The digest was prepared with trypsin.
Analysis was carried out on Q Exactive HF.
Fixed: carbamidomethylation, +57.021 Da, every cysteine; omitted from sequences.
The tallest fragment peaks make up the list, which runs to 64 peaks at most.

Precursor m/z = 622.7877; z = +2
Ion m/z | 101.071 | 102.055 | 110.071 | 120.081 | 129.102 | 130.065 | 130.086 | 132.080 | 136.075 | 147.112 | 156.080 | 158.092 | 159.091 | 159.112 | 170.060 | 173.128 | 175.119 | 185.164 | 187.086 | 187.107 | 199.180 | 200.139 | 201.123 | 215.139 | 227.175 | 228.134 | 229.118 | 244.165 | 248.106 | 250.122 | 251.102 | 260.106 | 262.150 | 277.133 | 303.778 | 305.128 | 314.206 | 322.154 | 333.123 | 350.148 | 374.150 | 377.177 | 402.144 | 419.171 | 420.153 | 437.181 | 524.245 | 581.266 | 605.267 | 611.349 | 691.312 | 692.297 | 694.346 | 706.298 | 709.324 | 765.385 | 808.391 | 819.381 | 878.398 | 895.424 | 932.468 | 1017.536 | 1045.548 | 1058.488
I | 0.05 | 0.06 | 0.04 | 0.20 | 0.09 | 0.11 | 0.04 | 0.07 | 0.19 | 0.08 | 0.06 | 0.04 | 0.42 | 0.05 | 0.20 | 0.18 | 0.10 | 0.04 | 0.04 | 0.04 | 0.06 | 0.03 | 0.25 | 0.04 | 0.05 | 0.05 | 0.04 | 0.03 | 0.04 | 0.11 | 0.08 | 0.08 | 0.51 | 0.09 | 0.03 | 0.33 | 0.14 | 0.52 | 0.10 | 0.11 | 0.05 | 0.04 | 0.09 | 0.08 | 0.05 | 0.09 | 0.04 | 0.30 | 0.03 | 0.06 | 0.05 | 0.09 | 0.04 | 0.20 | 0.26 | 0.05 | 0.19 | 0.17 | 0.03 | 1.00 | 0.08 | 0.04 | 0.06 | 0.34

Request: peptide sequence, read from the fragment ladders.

The precursor ion (m/z 622.7877, charge 2+) has a neutral mass of 1243.561 Da.

y ladder, read from the C-terminal end, beginning with water plus a proton (19.018):
y1 175.119: +156.101 = R
y2 262.150: +87.031 = S
y3 377.177: +115.027 = D
y4 524.245: +147.068 = F
y5 581.266: +57.021 = G
y6 709.324: +128.058 = Q
y7 808.391: +99.067 = V
y8 895.424: +87.033 = S
y9 1058.488: +163.064 = Y
What remains between the final y ion and the whole peptide (MH+)? 186.08 = W

b ladder from the N-terminus, baseline proton = 1.007:
b2 350.148: +349.141 = a gap that may be W + Y (this step gives no order)
b3 437.181: +87.033 = S

The match is the peptide WYSVQGFDSR. Its calculated mass is 1243.562 Da.

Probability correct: 99%
Matched peaks:
101.071,imm Q
120.081,imm F
136.075,imm Y
158.092,y1-NH3+
159.091,imm W
159.112,internal-SV-CO
175.119,y1+
187.107,internal-SV
200.139,internal-VQ-CO
228.134,internal-VQ
251.102,internal-YS
262.150,y2+
322.154,a2+
350.148,b2+
377.177,y3+
419.171,b3-H2O+
437.181,b3+
524.245,y4+
581.266,y5+
691.312,y6-H2O+
692.297,y6-NH3+
709.324,y6+
808.391,y7+
878.398,y8-NH3+
895.424,y8+
1058.488,y9+
Likely interfering peptide: SILLLGNDESGK (2+), giving y1+ 147.112, b2+ 201.123, b3+ 314.206, y7+ 706.298, y8+ 819.381, y9+ 932.468, y10+ 1045.548